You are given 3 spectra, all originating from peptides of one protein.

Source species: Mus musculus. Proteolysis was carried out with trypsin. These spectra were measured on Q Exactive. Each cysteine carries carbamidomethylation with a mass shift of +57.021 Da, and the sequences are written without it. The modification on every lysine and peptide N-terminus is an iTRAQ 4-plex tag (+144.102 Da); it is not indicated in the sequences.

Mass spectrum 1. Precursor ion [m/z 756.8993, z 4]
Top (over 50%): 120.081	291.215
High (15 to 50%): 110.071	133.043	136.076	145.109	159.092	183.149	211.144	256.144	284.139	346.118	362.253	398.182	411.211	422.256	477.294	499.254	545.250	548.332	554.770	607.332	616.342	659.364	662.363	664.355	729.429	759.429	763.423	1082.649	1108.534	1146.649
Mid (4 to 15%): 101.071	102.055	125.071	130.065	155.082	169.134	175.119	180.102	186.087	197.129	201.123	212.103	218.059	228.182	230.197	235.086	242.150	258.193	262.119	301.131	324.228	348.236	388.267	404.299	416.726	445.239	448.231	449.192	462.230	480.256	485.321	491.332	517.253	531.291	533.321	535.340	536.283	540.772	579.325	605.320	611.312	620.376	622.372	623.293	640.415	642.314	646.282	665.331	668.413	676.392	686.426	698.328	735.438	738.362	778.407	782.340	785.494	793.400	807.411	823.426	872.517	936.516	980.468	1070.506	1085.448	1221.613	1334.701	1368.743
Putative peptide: HEPVGVCGQIIPWNFPLLM[Oxidation]QAWK
Match confidence: very high
Assignments:
291.215: y1
477.294: y2
548.332: y3
676.392: y4
823.426: y5
936.516: y6
1146.649: y8
411.211: b2
607.332: b4
664.355: b5
763.423: b6
462.230: b7²⁺
980.468: b8
1108.534: b9
554.770: b9²⁺
1221.613: b10
611.312: b10²⁺
1334.701: b11
659.364: y4-NH3
759.429: y5-CH4SO
872.517: y6-CH4SO
1082.649: y8-CH4SO
169.134: internal PV-CO
183.149: internal IP-CO
186.087: internal GQ
197.129: internal PV
211.144: internal IP
218.059: internal CG
242.150: internal QI
256.144: internal PW-CO
262.119: internal NF
284.139: internal PW
301.131: internal WN
324.228: internal IIP
346.118: internal CGQ
398.182: internal PWN
545.250: internal PWNF
101.071: immonium Q
102.055: immonium E
110.071: immonium H
120.081: immonium F
133.043: immonium C(cam)
159.092: immonium W
145.109: tag ion

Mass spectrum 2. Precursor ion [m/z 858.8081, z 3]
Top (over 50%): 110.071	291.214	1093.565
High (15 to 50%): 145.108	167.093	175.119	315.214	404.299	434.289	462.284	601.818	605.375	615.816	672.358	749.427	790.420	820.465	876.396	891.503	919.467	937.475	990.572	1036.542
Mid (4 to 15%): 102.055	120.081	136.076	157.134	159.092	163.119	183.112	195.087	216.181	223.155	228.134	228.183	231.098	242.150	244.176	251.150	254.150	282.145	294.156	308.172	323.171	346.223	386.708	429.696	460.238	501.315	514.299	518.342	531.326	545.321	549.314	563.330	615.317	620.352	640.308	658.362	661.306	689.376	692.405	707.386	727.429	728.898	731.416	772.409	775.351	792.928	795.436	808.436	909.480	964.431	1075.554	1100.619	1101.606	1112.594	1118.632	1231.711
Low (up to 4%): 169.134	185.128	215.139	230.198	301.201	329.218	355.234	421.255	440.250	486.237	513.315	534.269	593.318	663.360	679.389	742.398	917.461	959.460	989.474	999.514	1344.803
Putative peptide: VAFTGSTEVGHLIQVAAGSSNLK
Match confidence: very high
Assignments:
291.214: y1
404.299: y2
518.342: y3
605.375: y4
692.405: y5
749.427: y6
820.465: y7
891.503: y8
990.572: y9
1118.632: y10
1231.711: y11
1344.803: y12
244.176: b1
315.214: b2
462.284: b3
563.330: b4
620.352: b5
707.386: b6
808.436: b7
937.475: b8
1036.542: b9
1093.565: b10
615.816: b11²⁺
672.358: b12²⁺
728.898: b13²⁺
792.928: b14²⁺
501.315: y3-NH3
731.416: y6-H2O
1100.619: y10-H2O
1101.606: y10-NH3
545.321: b4-H2O
689.376: b6-H2O
790.420: b7-H2O
919.467: b8-H2O
1075.554: b10-H2O
216.181: a1
434.289: a3
679.389: a6
909.480: a8
167.093: internal GH-CO
195.087: internal GH
223.155: internal HL-CO
228.134: internal QV
231.098: internal TE
242.150: internal IQ
251.150: internal HL
294.156: internal VGH
308.172: internal GHL
355.234: internal LIQ
421.255: internal GHLI
102.055: immonium E
110.071: immonium H
120.081: immonium F
145.108: tag ion

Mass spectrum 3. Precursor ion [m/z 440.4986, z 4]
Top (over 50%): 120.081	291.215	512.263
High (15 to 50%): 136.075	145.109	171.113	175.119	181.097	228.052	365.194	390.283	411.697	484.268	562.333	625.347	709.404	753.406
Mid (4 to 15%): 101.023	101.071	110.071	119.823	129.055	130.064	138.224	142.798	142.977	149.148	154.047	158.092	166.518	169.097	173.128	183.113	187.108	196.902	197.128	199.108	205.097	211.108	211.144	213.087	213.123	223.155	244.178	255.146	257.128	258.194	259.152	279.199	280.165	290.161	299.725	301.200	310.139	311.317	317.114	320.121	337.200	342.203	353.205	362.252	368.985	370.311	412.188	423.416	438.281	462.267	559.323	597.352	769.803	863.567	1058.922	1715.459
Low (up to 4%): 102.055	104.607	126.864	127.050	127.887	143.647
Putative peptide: GYFIQPTVFGDVK
Match confidence: very high
Assignments:
291.215: y1
390.283: y2
562.333: y4
709.404: y5
365.194: b2
512.263: b3
625.347: b4
753.406: b5
337.200: a2
484.268: a3
597.352: a4
171.113: internal PT-CO
181.097: internal PT-H2O
199.108: internal PT
205.097: internal FG
101.071: immonium Q
120.081: immonium F
136.075: immonium Y
145.109: tag ion

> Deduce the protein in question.
Aldehyde dehydrogenase, mitochondrial (Aldh2, P47738).

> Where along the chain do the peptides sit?
HEPVGVCGQIIPWNFPLLMQAWK (175-197), VAFTGSTEVGHLIQVAAGSSNLK (260-282), GYFIQPTVFGDVK (397-409).

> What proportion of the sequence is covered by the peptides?
11% of the protein: 59 of 519 residues.